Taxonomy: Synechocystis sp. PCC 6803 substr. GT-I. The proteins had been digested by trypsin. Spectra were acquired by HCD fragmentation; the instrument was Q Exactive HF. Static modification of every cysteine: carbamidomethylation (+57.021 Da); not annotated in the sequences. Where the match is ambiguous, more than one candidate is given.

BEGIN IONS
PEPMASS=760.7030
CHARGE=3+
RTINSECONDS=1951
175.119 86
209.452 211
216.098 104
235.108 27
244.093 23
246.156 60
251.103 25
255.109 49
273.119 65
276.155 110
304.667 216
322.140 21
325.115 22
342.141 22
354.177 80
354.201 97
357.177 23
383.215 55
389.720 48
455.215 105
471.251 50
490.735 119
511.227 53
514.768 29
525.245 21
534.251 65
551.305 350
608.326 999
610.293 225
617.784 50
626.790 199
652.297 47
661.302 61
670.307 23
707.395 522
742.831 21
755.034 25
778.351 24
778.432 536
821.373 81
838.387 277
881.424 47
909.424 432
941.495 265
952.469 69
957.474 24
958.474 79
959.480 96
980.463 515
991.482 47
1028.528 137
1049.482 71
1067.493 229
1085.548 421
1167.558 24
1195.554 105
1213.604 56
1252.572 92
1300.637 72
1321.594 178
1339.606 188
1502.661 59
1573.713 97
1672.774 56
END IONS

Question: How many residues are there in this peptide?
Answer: It contains 23 residues.

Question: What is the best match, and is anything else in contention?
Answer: {"[Gln->pyro-Glu]-QDGARVPMAASQGSYAVGPAHAR": "99%"}

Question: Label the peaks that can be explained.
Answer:
175.12,y(1)
216.10,int(SQ)
235.11,int(YA)
244.09,int(DGA)
246.16,y(2)
251.10,int(SY)
255.11,int(SQG-H2O)
273.12,int(SQG)
276.16,y(5)^2
304.67,y(6)^2
322.14,int(SYA)
354.18,b(7)^2
354.20,y(7)^2
383.22,y(3)
389.72,y(8)^2
455.22,b(9)^2
471.25,y(9)^2
490.74,b(10)^2
511.23,b(5)
514.77,y(10)^2
525.25,b(11)-H2O^2
534.25,b(11)^2
551.31,y(5)
608.33,y(6)
610.29,b(6)
617.78,b(13)-H2O^2
626.79,b(13)^2
661.30,b(14)-H2O^2
670.31,b(14)^2
707.40,y(7)
742.83,b(15)-H2O^2
755.03,precursor-NH3^3
778.35,b(16)-H2O^2
778.43,y(8)
838.39,b(8)
881.42,a(9)
909.42,b(9)
941.50,y(9)
952.47,a(10)
980.46,b(10)
1028.53,y(10)
1049.48,b(11)-H2O
1067.49,b(11)
1085.55,y(11)
1167.56,a(12)
1195.55,b(12)
1213.60,y(12)
1252.57,b(13)
1300.64,y(13)
1321.59,b(14)-H2O
1339.61,b(14)
1502.66,b(15)
1573.71,b(16)
1672.77,b(17)

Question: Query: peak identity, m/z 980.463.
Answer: The identity of the m/z 980.463 peak is b(10): the first 10 residues (QDGARVPMAA), charge 1+.

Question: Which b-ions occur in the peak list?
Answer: b5, b6, b7, b8, b9, b10, b11, b12, b13, b14, b15, b16 and b17.

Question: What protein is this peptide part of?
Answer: Slr0708 protein (slr0708, Q55972), residues 333 to 355.

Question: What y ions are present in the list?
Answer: y1, y2, y3, y5, y6, y7, y8, y9, y10, y11, y12 and y13.